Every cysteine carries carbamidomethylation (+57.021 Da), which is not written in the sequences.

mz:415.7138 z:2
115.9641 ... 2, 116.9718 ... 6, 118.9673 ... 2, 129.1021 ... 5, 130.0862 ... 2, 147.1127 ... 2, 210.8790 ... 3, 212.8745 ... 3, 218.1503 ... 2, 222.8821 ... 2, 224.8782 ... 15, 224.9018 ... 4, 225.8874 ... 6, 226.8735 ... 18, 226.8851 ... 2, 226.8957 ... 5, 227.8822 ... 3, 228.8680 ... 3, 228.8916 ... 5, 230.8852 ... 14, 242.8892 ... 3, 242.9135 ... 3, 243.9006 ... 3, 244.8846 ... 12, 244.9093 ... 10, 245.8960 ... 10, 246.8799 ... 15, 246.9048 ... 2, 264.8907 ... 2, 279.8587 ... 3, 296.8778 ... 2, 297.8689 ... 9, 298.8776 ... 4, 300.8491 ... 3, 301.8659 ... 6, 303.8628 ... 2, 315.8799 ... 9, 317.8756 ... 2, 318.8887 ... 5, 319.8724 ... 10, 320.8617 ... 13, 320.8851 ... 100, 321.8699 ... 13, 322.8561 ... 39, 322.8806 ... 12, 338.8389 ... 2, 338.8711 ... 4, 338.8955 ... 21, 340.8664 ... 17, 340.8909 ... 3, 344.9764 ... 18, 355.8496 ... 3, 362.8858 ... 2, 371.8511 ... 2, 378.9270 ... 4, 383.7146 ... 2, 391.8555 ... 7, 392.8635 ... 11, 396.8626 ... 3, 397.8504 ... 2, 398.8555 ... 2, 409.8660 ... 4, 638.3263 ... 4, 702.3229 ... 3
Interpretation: KM(ox)EAHAK
Confidence: 0.90
Also possible: none found
Modifications: oxidation on M2; Chemical formula: C34H59N11O11S; Calculated mass: 829.4116 Da; Cleavages seen: 3 of 6; Measured neutral mass: 829.413 Da
Labelled peaks:
115.9641 ... 2 n/a, 116.9718 ... 6 n/a, 118.9673 ... 2 n/a, 129.1021 ... 5 y1-H2O, 130.0862 ... 2 y1-NH3, 147.1127 ... 2 y1, 210.8790 ... 3 n/a, 212.8745 ... 3 n/a, 218.1503 ... 2 y2, 222.8821 ... 2 n/a, 224.8782 ... 15 n/a, 224.9018 ... 4 n/a, 225.8874 ... 6 n/a, 226.8735 ... 18 n/a, 226.8851 ... 2 n/a, 226.8957 ... 5 n/a, 227.8822 ... 3 n/a, 228.8680 ... 3 n/a, 228.8916 ... 5 n/a, 230.8852 ... 14 n/a, 242.8892 ... 3 n/a, 242.9135 ... 3 n/a, 243.9006 ... 3 n/a, 244.8846 ... 12 n/a, 244.9093 ... 10 n/a, 245.8960 ... 10 n/a, 246.8799 ... 15 n/a, 246.9048 ... 2 n/a, 264.8907 ... 2 n/a, 279.8587 ... 3 n/a, 296.8778 ... 2 n/a, 297.8689 ... 9 n/a, 298.8776 ... 4 n/a, 300.8491 ... 3 n/a, 301.8659 ... 6 n/a, 303.8628 ... 2 n/a, 315.8799 ... 9 n/a, 317.8756 ... 2 n/a, 318.8887 ... 5 n/a, 319.8724 ... 10 n/a, 320.8617 ... 13 n/a, 320.8851 ... 100 n/a, 321.8699 ... 13 n/a, 322.8561 ... 39 n/a, 322.8806 ... 12 n/a, 338.8389 ... 2 n/a, 338.8711 ... 4 n/a, 338.8955 ... 21 n/a, 340.8664 ... 17 n/a, 340.8909 ... 3 n/a, 344.9764 ... 18 n/a, 355.8496 ... 3 n/a, 362.8858 ... 2 n/a, 371.8511 ... 2 n/a, 378.9270 ... 4 n/a, 383.7146 ... 2 parent-CH4SO++, 391.8555 ... 7 n/a, 392.8635 ... 11 n/a, 396.8626 ... 3 n/a, 397.8504 ... 2 n/a, 398.8555 ... 2 n/a, 409.8660 ... 4 n/a, 638.3263 ... 4 y6-CH4SO, 702.3229 ... 3 y6

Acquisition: The digesting enzyme was trypsin. These are HCD spectra acquired on Orbitrap Exploris 480.